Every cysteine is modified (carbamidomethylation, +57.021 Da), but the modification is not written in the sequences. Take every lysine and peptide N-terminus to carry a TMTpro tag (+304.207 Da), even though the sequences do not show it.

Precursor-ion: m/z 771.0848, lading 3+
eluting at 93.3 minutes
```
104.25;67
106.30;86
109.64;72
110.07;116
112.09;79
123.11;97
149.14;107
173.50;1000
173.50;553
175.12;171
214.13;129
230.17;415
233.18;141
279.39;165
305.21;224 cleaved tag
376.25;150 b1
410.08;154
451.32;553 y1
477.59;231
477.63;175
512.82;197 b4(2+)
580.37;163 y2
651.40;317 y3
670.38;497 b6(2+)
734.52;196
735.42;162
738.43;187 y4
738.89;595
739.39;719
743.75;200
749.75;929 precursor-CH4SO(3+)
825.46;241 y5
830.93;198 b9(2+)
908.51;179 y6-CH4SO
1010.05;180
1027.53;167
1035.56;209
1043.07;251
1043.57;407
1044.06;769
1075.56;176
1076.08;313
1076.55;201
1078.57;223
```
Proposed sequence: AKESWEM[+15.9949]SSAEK
Assignment confidence: 0.99
Modifications: oxidation on M7
Formula: C82[13C]21H166N18[15N]6O32S
Theoretical neutral mass: 2310.2347 Da
Error: -0.9 ppm
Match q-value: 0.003
Protein match: Peptidyl-prolyl cis-trans isomerase FKBP4 (Fkbp4, P30416)
Position in protein: 255-266
Order not shown by the fragments: K2-S4, W5-E6

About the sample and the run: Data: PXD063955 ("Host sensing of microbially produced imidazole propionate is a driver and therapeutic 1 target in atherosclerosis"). The biological source of the sample is Mus musculus. Proteins were cut into peptides with trypsin. The instrument was Orbitrap Fusion, and the fragmentation method was HCD.